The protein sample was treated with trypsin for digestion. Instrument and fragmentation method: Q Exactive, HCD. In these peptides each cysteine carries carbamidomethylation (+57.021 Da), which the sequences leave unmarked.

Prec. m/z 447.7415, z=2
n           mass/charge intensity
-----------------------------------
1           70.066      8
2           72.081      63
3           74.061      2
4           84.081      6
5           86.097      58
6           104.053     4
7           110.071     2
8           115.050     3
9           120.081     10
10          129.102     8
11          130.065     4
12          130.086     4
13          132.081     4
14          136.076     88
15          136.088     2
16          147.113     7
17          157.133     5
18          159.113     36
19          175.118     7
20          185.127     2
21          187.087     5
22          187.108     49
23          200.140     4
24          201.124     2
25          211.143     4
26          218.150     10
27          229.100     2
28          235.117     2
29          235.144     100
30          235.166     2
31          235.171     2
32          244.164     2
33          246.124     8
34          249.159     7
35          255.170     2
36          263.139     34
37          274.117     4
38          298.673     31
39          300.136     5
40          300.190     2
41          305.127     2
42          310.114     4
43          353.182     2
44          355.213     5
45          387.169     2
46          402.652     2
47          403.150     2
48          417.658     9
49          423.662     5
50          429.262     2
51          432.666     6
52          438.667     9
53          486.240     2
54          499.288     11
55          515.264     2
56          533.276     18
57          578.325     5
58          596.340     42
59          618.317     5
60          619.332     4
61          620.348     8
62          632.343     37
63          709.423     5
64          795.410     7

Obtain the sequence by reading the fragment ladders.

Precursor (2+) at m/z 447.7415: neutral mass 893.468 Da.

Starting from water plus a proton (19.018), the y series reads from the C-terminus:
y1 147.113: +128.095 = K
y2 218.150: +71.037 = A
y 533.276: +315.126 = a mass that would fit E + W
y 632.343: +99.067 = V
y 795.410: +163.067 = Y
Last y ion to MH+: 99.07 = V

Putting the steps together: VYV<gap 315.126>AK. This is not a full sequence.

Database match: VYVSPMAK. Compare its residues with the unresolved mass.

- SPM: calculated 315.125, observed 315.126
Its calculated mass is 893.468 Da, and the precursor gives 893.468.

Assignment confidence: 98%
Matched peaks:
- imm(P), 70.066
- imm(V), 72.081
- imm(K-NH3), 84.081
- imm(M), 104.053
- y1-H2O, 129.102
- y1-NH3, 130.086
- imm(Y), 136.076
- y1, 147.113
- y2-H2O, 200.140
- y2-NH3, 201.124
- y2, 218.150
- int. PM, 229.100
- a2, 235.144
- b2, 263.139
- int. PMA, 300.136
- int. SPMA, 387.169
- y5-H2O, 515.264
- y5, 533.276
- y6, 632.343
- y7, 795.410
Probably co-isolated: SVIPPGTPK, 2+, precursor 448.27. Ions: b2 187.108, y2 244.164, b3 300.190, y5 499.288, y6 596.340, y7 709.423